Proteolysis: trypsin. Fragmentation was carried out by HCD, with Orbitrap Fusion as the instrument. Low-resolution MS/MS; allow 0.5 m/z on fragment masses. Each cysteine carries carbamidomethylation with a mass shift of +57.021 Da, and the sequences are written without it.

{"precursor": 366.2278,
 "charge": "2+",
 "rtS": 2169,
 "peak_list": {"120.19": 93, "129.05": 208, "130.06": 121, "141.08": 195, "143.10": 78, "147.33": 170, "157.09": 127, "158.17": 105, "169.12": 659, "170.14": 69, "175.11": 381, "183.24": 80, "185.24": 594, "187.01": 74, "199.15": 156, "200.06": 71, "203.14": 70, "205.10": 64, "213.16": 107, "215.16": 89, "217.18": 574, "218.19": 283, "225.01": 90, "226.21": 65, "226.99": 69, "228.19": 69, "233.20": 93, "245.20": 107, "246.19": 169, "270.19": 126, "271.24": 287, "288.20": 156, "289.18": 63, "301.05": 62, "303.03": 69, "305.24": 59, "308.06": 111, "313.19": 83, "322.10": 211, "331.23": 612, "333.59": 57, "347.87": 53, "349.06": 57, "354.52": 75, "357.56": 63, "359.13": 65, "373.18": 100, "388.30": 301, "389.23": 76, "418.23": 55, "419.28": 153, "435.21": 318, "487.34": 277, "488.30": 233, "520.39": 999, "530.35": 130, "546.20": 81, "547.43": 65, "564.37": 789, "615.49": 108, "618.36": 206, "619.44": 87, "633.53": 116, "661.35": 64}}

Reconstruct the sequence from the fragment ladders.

Precursor record: m/z 366.2278 | charge 2+ | neutral mass 730.441 Da.

y-ion ladder, read starting at the C-terminus, from H2O plus a proton (19.018):
y2 218.19: +199.17 = a gap that fits A + K/Q (order open)
y3 331.23: +113.04 = L/I
y4 388.30: +57.07 = G
y5 487.34: +99.04 = V
y6 618.36: +131.02 = M
Whole peptide (MH+) minus the last y ion: 113.09 = L/I

Result: LMVGL[gap 199.17], incomplete where a mass is shown. L stands for leucine or isoleucine, which have the same mass.

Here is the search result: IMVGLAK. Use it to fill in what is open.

AK weighs 199.132, for the gap of 199.17.
Peptide mass: 730.441 Da (calculated).

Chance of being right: 0.99
Fragment assignments: {"217.18": "a2", "218.19": "y2", "245.20": "b2", "331.23": "y3", "388.30": "y4", "389.23": "y4 M+1", "487.34": "y5", "618.36": "y6", "619.44": "y6 M+1"}